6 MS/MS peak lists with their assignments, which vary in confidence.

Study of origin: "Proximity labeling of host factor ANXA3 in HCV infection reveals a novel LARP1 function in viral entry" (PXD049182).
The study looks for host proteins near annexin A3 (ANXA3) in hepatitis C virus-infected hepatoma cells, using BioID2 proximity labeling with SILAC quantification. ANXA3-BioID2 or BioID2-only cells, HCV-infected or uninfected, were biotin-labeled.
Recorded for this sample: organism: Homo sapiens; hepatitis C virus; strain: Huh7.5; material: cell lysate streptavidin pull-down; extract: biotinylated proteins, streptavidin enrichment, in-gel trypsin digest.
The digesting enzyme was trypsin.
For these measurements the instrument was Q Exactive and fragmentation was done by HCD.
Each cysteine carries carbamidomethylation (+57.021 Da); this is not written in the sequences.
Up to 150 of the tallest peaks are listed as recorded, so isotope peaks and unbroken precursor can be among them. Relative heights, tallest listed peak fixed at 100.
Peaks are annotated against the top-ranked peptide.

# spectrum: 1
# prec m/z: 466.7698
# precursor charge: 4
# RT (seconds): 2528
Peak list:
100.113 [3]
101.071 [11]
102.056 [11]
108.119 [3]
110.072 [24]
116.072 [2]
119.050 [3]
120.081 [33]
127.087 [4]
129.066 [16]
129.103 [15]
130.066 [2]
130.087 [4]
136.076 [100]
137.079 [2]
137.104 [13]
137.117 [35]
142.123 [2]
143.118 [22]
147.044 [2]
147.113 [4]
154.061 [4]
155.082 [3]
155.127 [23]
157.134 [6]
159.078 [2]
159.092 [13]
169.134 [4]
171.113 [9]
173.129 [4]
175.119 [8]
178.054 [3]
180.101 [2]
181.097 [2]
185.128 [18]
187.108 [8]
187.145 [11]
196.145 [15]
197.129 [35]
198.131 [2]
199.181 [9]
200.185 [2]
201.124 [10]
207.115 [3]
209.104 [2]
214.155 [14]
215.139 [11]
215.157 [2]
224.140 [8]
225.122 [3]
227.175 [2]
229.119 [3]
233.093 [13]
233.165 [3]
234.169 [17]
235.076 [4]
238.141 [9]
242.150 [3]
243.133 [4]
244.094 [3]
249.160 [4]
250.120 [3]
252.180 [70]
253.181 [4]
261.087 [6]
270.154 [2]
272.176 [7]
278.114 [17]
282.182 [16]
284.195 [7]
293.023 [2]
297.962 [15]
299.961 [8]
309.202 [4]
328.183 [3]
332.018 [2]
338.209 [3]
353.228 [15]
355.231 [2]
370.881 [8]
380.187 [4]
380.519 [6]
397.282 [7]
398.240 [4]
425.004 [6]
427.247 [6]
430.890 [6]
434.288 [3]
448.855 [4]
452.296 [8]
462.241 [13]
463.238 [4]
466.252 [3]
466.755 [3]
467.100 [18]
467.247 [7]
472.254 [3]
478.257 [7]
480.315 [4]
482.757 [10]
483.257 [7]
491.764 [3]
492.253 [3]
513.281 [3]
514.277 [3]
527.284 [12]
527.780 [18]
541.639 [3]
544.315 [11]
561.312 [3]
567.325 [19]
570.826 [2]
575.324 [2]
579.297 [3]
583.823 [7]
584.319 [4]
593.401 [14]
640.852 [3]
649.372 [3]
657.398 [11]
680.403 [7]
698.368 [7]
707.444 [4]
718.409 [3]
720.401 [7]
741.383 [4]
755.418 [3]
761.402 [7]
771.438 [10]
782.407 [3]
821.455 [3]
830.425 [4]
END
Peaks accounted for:
101.07 → a1
102.06 → imm. E
110.07 → imm. H
137.12 → y1-H2O
155.13 → y1
214.16 → a2
215.16 → a2 13C
224.14 → b2-H2O
225.12 → b2-NH3
234.17 → y2-H2O
242.15 → b2
252.18 → y2
253.18 → y2 13C
338.21 → b3-NH3
353.23 → y3
355.23 → b3
434.29 → y4-H2O
452.30 → y4
491.76 → b8-H2O++
492.25 → b8-NH3++
527.28 → b9-H2O++
541.64 → y14+++
567.33 → y5
583.82 → b10-H2O++
640.85 → b11-NH3++
649.37 → b11++
680.40 → y6
698.37 → b12-NH3++
755.42 → y13++
Peptide: QIIEQDK(+8.01)HALLDVTPK(+8.01)
Assignment confidence: almost certain, 99%
Alternatives: nothing close
Molecular formula: C70[13C]12H138N18[15N]4O26 | Share of listed intensity explained: 29% | From protein: Tight junction protein 2 (TJP2, Q9UDY2) | Observed mass: 1863.050 Da | Order not shown by the fragments: Q1-I2, E4-L10

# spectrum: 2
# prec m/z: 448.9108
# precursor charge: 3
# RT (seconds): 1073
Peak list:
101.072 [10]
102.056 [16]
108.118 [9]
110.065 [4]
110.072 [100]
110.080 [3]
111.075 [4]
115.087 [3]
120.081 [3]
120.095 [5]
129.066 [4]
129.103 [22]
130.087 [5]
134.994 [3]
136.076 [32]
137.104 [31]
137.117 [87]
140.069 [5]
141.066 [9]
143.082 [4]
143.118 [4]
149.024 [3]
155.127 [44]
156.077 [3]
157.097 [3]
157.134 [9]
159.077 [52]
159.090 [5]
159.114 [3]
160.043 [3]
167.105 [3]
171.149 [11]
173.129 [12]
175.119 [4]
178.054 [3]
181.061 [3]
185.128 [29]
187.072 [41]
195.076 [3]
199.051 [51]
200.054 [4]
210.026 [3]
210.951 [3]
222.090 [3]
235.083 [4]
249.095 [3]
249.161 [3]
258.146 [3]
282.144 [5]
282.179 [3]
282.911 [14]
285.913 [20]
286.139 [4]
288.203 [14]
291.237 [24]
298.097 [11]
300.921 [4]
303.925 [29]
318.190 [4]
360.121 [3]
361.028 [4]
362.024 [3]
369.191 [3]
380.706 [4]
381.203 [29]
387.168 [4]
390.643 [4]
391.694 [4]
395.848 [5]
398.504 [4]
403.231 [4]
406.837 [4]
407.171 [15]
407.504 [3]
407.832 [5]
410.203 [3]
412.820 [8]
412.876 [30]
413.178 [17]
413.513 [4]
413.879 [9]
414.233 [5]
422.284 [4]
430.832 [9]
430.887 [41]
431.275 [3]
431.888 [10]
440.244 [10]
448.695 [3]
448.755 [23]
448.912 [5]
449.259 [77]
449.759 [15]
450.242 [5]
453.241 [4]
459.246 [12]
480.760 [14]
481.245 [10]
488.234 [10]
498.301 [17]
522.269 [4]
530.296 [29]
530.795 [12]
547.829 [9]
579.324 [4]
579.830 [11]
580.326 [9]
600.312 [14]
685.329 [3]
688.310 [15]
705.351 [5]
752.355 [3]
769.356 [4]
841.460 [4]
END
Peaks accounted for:
137.12 → y1-H2O
155.13 → y1
159.08 → a2
187.07 → b2
258.15 → a3
286.14 → b3
291.24 → y2
448.91 → precursor+++
480.76 → y8++
530.30 → y9++
530.80 → y9++ 13C
547.83 → y10-CH4SO++
579.83 → y10++
Peptide: DAVVGR(+10.01)PSM(+15.99)DK(+8.01)K(+8.01)
Assignment confidence: almost certain, 99%
Alternatives: nothing close
Molecular formula: C36[13C]18H95N9[15N]8O19S | Share of listed intensity explained: 24% | From protein: Atlastin-3 (ATL3, Q6DD88) | Observed mass: 1343.711 Da | Order not shown by the fragments: D1-A2, G5-D10

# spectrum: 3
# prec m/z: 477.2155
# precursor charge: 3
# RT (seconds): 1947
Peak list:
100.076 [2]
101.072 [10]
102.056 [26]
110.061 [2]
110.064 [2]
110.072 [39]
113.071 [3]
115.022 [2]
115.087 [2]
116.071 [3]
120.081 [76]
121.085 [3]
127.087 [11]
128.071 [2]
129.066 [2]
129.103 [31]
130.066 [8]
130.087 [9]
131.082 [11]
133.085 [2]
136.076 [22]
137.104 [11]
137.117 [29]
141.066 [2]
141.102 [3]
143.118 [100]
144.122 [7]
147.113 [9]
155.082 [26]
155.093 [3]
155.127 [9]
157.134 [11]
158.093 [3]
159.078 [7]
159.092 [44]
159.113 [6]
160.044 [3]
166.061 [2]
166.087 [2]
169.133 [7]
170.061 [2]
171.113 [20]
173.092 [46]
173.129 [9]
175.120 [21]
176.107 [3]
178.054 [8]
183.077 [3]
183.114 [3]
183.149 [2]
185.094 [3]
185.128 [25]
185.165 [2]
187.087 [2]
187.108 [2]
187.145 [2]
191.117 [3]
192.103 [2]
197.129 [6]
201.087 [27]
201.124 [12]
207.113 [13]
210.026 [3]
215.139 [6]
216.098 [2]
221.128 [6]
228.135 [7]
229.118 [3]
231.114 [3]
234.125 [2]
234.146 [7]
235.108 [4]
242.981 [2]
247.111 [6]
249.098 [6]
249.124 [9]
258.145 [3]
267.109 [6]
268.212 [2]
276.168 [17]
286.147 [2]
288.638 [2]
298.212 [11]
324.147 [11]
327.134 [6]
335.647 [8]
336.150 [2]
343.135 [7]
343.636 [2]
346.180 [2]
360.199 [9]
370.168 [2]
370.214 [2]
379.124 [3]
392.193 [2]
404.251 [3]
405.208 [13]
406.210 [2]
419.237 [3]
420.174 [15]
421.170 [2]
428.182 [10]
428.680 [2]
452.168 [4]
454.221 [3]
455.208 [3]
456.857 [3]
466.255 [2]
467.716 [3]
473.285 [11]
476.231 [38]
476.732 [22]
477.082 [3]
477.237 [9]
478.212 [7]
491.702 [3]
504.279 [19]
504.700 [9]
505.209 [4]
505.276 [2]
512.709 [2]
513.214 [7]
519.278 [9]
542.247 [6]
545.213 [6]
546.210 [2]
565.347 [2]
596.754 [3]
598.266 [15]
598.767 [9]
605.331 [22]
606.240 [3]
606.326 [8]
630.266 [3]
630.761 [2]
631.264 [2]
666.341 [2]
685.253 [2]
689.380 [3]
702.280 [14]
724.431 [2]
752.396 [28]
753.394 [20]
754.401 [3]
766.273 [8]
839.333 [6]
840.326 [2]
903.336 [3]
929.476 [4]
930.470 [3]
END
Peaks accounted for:
110.07 → imm. H
137.12 → y1-H2O
143.12 → a2
144.12 → a2 13C
155.13 → y1
159.09 → imm. W
171.11 → b2
228.14 → b3
420.17 → y7-CH4SO++
452.17 → y7++
513.21 → y8-CH4SO++
542.25 → y5-CH4SO
545.21 → y8++
598.27 → y10-CH4SO++
598.77 → y10-CH4SO++ 13C
630.27 → y10++
702.28 → y6-CH4SO
766.27 → y6
839.33 → y7-CH4SO
903.34 → y7
Peptide: AVGIWHCGSCM(+15.99)K(+8.01)
Assignment confidence: more likely than not, 70%
Alternatives: nothing close
Observed mass: 1428.625 Da

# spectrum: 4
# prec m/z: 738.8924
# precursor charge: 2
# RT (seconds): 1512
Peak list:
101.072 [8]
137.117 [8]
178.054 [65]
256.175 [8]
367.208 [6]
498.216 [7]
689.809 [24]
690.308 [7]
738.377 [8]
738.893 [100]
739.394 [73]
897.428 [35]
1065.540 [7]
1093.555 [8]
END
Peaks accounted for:
101.07 → imm. Q
137.12 → y1-H2O
256.18 → y2
367.21 → y3-NH3
498.22 → b4
738.89 → precursor++
739.39 → precursor++ 13C
897.43 → b8
1093.56 → b10
Peptide: SR(+10.01)EDLSAQPVQTK(+8.01)
Assignment confidence: highly likely, 90%
Alternatives: nothing close
Molecular formula: C48[13C]12H103N13[15N]6O23 | Share of listed intensity explained: 69% | From protein: Tight junction protein 1 (TJP1, Q07157) | Observed mass: 1475.770 Da | Order not shown by the fragments: S1-D4, L5-Q8, P9-V10, T12-K13

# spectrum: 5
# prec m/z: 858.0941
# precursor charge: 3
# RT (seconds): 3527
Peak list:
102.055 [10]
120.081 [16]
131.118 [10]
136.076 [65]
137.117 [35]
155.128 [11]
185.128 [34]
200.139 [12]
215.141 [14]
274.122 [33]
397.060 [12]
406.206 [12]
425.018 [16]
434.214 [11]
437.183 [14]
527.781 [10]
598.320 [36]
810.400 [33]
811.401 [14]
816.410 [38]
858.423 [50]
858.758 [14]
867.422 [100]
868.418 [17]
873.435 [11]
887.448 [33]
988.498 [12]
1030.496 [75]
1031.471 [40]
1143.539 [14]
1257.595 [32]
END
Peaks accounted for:
102.06 → imm. E
136.08 → imm. Y
185.13 → y1
215.14 → b2
274.12 → int(LC)
434.21 → y8++
598.32 → y5
810.40 → y7
811.40 → y7 13C
867.42 → y8
868.42 → y8 13C
1030.50 → y9
Peptide: ITAQSIEELCAVNLYGPDAQVDR(+10.01)
Assignment confidence: highly likely, 90%
Alternatives: nothing close
Molecular formula: C103[13C]6H176N26[15N]4O39S | Share of listed intensity explained: 53% | From protein: DNA-dependent protein kinase catalytic subunit (PRKDC, P78527) | Observed mass: 2571.260 Da | Order not shown by the fragments: I1-T2, A3-L14, P17-D18, A19-D22

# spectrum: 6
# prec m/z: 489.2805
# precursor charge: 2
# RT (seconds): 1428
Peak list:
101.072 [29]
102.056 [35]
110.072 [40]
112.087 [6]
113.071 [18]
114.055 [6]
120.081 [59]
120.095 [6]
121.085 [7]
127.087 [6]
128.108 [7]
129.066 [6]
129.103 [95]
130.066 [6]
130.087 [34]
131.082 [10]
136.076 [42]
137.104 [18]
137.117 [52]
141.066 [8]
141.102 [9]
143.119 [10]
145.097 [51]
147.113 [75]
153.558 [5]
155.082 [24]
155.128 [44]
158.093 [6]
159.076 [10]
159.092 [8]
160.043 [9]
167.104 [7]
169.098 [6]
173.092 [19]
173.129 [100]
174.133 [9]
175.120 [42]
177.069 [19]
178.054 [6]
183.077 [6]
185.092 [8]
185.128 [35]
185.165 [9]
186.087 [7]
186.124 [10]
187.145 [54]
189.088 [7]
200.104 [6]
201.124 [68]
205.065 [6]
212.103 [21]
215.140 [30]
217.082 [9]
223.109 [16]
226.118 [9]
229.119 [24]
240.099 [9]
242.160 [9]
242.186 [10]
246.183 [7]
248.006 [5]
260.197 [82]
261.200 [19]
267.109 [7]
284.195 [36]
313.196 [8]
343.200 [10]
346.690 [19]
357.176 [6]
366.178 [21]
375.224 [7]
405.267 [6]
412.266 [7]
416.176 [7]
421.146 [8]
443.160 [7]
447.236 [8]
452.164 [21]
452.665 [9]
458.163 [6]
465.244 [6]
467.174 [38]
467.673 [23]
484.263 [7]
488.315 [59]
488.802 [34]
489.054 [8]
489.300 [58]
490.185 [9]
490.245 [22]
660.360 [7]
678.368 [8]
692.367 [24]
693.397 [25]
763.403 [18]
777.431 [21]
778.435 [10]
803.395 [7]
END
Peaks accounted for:
102.06 → imm. E
110.07 → imm. H
137.12 → y1-H2O
155.13 → y1
173.13 → a2
174.13 → a2 13C
201.12 → b2
242.16 → y2
313.20 → y3
412.27 → y4
660.36 → y6-H2O
678.37 → y6
777.43 → y7
778.44 → y7 13C
Peptide: SIVEHVASK(+8.01)
Assignment confidence: more likely than not, 80%
Alternatives: nothing close
Observed mass: 976.546 Da